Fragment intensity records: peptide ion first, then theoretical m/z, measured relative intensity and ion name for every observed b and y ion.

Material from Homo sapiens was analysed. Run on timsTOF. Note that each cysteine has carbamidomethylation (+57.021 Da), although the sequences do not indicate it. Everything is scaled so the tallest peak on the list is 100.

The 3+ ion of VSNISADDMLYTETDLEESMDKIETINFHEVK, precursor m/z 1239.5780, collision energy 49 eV
1) 301.151: 66 [b3]
2) 414.235: 100 [b4]
3) 659.351: 31 [y5]
4) 679.377: 65 [y11^2+]
5) 687.331: 31 [b7]
6) 802.358: 45 [b8]
7) 886.478: 28 [y7]
8) 1244.541: 15 [b22^2+]
9) 1357.747: 24 [y11]
10) 1392.668: 47 [y23^2+]
11) 1608.734: 26 [y27^2+]

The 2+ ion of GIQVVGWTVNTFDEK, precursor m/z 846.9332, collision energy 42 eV
1) 299.171: 92 [b3]
2) 398.240: 75 [b4]
3) 497.308: 100 [b5]
4) 554.330: 36 [b6]
5) 740.409: 62 [b7]
6) 753.341: 22 [y6]
7) 852.410: 42 [y7]
8) 953.457: 24 [y8]
9) 1054.568: 23 [b10]
10) 1139.537: 10 [y9]
11) 1196.558: 70 [y10]
12) 1295.627: 57 [y11]
13) 1394.695: 57 [y12]

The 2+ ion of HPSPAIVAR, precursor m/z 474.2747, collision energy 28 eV
1) 458.309: 36 [y4]
2) 529.346: 31 [y5]
3) 626.398: 64 [y6]
4) 713.430: 75 [y7]
5) 773.430: 43 [b8]
6) 810.483: 100 [y8]

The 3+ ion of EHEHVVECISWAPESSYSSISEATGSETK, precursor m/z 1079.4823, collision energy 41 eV
1) 521.257: 61 [y5]
2) 567.256: 57 [b9^2+]
3) 610.772: 81 [b10^2+]
4) 622.304: 44 [y6]
5) 731.347: 64 [b6]
6) 739.330: 100 [b12^2+]
7) 787.856: 45 [b13^2+]
8) 822.384: 85 [y8]
9) 860.390: 37 [b7]
10) 880.397: 80 [y17^2+]
11) 895.894: 100 [b15^2+]
12) 909.416: 87 [y9]
13) 915.916: 61 [y18^2+]
14) 939.410: 43 [b16^2+]
15) 1020.941: 65 [b17^2+]
16) 1064.458: 82 [b18^2+]
17) 1109.532: 39 [y11]
18) 1164.516: 83 [b20^2+]
19) 1196.564: 48 [y12]
20) 1220.536: 77 [b10]
21) 1359.627: 60 [y13]